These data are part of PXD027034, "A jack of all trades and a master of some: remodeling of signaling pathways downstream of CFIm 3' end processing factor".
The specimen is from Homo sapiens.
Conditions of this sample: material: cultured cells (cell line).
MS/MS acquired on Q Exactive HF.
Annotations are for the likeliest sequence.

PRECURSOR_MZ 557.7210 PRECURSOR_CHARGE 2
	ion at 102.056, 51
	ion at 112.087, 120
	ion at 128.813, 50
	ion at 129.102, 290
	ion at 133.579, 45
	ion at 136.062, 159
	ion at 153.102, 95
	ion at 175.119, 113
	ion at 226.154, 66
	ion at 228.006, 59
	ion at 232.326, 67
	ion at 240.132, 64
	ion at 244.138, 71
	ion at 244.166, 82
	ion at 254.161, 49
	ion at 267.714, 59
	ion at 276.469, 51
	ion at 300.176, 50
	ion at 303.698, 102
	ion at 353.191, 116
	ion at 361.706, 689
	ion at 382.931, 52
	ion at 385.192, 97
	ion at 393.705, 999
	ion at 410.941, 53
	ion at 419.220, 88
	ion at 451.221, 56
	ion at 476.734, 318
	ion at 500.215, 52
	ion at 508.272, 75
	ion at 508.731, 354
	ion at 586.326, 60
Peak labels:
- 112.087: imm R-NH3
- 175.119: y1+
- 240.132: int(PAA)
- 244.138: y2-H3PO4+
- 393.705: y7-H3PO4++
- 451.221: y8-H3PO4++
- 500.215: y8++
- 508.731: parent-H3PO4++
Candidates:
  DDPAARM[+15.9949]S[+79.9663]R (0.99)
PTMs: oxidation on M7 and phosphorylation on S8
Molecular formula: C39H68N15O19PS
Calculated monoisotopic mass: 1113.4274 Da
Bond coverage: 2 of 8
Protein: KH domain-containing, RNA-binding, signal transduction-associated protein 1 (KHDRBS1, Q07666)
Protein's organism: Homo sapiens
Neutral mass: 1113.427 Da
Order taken from the database: D2-S8